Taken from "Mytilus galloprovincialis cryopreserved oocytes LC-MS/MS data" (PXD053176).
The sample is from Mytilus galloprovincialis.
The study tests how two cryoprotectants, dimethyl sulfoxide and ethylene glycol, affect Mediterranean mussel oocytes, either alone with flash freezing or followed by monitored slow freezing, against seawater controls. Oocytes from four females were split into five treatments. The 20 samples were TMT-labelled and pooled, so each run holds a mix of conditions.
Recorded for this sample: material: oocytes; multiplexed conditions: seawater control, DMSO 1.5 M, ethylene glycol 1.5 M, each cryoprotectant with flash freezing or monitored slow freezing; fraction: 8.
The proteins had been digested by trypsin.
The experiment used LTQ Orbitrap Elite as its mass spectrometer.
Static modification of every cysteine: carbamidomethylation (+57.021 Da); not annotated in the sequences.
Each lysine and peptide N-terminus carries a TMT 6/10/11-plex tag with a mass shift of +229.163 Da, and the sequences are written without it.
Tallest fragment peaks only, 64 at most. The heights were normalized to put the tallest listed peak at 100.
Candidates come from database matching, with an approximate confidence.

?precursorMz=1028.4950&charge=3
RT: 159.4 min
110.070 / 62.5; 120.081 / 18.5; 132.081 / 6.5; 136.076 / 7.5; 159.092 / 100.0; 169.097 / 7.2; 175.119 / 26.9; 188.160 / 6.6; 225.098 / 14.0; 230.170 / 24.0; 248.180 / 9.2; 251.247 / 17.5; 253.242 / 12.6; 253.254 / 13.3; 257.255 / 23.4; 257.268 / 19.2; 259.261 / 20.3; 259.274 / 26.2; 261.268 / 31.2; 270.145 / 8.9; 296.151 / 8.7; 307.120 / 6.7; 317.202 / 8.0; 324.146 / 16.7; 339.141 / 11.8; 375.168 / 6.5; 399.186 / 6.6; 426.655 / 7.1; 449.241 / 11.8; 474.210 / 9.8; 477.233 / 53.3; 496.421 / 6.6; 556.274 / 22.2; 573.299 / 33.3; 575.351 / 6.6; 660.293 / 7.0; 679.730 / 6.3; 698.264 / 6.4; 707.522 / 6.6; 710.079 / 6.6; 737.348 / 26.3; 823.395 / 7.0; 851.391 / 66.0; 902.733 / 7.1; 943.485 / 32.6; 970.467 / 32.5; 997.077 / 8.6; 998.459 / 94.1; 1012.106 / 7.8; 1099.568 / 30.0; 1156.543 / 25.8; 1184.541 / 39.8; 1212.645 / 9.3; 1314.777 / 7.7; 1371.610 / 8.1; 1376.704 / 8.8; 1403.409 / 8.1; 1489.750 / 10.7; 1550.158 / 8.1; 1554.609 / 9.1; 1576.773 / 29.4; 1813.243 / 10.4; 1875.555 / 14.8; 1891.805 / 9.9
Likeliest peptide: SCPYNFWWHSNYLGVGLAEPATER
Certainty: very strong
Modifications: only the fixed ones
Chemical formula: C139[13C]4H200N35[15N]O39S
Cleavages seen: 10 of 23
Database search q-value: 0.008
Observed mass: 3082.463 Da
Peptide ends: one end was not made by the enzyme
Stretches of unproven order: P3-Y4, W8-L13, G14-V15, G16-E19, P20-E23
Fragment assignments:
  175.119 y1+
  573.299 y5+
  943.485 y9+
  1099.568 y11+
  317.202 b1+
  477.233 b2+
  737.348 b4+
  851.391 b5+
  998.459 b6+
  1184.541 b7+
  556.274 b3-H2O+
  449.241 a2+
  823.395 a5+
  970.467 a6+
  1156.543 a7+
  169.097 internal PA
  225.098 internal HS
  270.145 internal PAT
  296.151 internal WH-CO
  324.146 internal WH
  339.141 internal HSN
  375.168 internal PYN
  399.186 internal EPAT
  110.070 Imm-H
  120.081 Imm-F
  136.076 Imm-Y
  159.092 Imm-W
  230.170 whole tag